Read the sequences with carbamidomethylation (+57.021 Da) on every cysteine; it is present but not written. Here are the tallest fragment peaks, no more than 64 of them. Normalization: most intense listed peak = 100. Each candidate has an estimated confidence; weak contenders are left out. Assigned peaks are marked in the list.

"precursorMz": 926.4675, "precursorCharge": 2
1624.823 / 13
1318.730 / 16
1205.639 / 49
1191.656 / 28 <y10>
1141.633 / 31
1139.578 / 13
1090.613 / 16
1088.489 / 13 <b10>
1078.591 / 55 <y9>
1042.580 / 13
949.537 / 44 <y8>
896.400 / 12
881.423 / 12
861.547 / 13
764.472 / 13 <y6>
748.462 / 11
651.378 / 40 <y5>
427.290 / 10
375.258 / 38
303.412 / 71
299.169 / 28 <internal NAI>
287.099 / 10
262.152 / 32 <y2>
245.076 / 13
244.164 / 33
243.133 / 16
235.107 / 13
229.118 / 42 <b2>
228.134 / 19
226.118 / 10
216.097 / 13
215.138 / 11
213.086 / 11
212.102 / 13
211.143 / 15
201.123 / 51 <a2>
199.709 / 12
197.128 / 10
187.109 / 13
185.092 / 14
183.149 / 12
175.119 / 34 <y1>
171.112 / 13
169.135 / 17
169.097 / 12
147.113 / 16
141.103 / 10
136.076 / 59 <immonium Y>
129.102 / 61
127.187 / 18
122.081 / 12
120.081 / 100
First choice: VESTDELENAIYLISR, probability 0.99
PTMs: none; Mass error: -3.1 ppm; Explained intensity: 35%; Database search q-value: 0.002; Precursor neutral mass: 1850.920 Da; Residues the ladder does not order: V1-E2, S3-E6, N9-A10, Y12-I14

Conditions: Digestion of the proteins employed trypsin. Fragmentation | HCD.